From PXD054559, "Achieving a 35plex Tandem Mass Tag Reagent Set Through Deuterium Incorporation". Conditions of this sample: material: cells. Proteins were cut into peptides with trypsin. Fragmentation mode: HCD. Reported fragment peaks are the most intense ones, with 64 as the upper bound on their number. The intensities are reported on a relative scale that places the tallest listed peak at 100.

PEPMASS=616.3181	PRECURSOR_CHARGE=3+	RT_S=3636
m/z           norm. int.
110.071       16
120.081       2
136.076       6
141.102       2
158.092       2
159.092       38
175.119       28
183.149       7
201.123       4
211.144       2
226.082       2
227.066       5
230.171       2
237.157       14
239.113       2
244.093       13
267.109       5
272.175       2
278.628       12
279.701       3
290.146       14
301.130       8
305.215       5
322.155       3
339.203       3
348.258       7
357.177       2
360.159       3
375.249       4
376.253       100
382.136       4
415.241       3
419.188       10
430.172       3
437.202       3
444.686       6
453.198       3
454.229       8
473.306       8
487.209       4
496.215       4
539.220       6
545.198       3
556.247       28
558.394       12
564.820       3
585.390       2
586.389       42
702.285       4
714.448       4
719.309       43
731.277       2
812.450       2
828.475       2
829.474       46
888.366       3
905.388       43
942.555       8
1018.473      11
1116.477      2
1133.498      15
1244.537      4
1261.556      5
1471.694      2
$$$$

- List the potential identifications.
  {"(+304.21)-APIQDIWYHEDR": "almost certain, 99%"}

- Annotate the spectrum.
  [(110.071, "immonium H"), (136.076, "immonium Y"), (158.092, "y(1)-NH3"), (159.092, "immonium W"), (175.119, "y(1)"), (183.149, "internal PI-CO"), (211.144, "internal PI"), (239.113, "internal HE-CO"), (244.093, "internal QD"), (267.109, "internal HE"), (278.628, "y(4)++"), (290.146, "y(2)"), (301.130, "internal YH"), (305.215, "intact tag"), (339.203, "internal PIQ"), (348.258, "a(1)"), (357.177, "internal IQD"), (360.159, "y(5)++"), (376.253, "b(1)"), (382.136, "internal HED"), (419.188, "y(3)"), (430.172, "internal YHE"), (444.686, "y(6)-NH3++"), (453.198, "y(6)++"), (454.229, "internal PIQD"), (473.306, "b(2)"), (487.209, "internal WYH"), (539.220, "y(4)-NH3"), (545.198, "internal YHED"), (556.247, "y(4)"), (558.394, "a(3)"), (586.389, "b(3)"), (702.285, "y(5)-NH3"), (714.448, "b(4)"), (719.309, "y(5)"), (812.450, "b(5)-NH3"), (829.474, "b(5)"), (888.366, "y(6)-NH3"), (905.388, "y(6)"), (942.555, "b(6)"), (1018.473, "y(7)"), (1116.477, "y(8)-NH3"), (1133.498, "y(8)"), (1244.537, "y(9)-NH3"), (1261.556, "y(9)"), (1471.694, "y(11)")]

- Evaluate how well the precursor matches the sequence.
  Calc. m/z 616.3184, error -0.5 ppm.

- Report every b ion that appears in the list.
  b1, b2, b3, b4, b5 and b6.